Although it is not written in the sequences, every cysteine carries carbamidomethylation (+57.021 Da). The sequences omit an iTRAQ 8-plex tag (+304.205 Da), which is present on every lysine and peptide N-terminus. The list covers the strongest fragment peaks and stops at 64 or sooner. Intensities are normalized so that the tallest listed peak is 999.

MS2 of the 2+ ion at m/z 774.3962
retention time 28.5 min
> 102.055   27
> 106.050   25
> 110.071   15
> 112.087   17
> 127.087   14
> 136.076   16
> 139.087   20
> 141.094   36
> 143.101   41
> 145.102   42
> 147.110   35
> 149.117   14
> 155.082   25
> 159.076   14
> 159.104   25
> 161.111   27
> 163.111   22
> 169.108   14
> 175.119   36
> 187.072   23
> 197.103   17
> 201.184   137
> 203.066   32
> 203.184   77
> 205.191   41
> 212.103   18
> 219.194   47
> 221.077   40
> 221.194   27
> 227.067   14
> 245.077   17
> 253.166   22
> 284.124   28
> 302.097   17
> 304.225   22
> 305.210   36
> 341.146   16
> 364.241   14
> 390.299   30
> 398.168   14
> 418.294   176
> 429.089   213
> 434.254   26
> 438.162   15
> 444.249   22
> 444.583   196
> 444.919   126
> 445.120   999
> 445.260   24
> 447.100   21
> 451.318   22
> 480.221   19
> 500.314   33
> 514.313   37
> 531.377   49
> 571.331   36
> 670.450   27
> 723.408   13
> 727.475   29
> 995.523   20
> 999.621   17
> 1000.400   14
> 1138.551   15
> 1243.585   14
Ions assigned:
mz,ion
106.05,y1 +S
221.08,y2 +D
418.29,b1 +L
531.38,b2 +I
514.31,b7(2+)
571.33,b8(2+) +N
203.07,y2-H2O
1000.40,y10-NH3
670.45,b3-NH3
727.48,b4-NH3
390.30,a1
102.06,imm. E
112.09,imm. R-NH3
305.21,tag ion
Putative IDs:
- LIRGPGENGEDS | 0.90
Modifications: only the fixed ones | Elemental formula: C57[13C]7H106N19[15N]O24 | Precursor error: -7.5 ppm | Matched intensity: 17% | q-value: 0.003 | Observed mass: 1546.778 Da

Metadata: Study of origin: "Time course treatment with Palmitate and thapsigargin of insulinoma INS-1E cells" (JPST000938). The sample under study is from Rattus rattus. Sample details: material: INS-1E insulinoma cells; strain: INS-1E. Digestion protease: trypsin. Run on LTQ Orbitrap Velos, fragmented with HCD.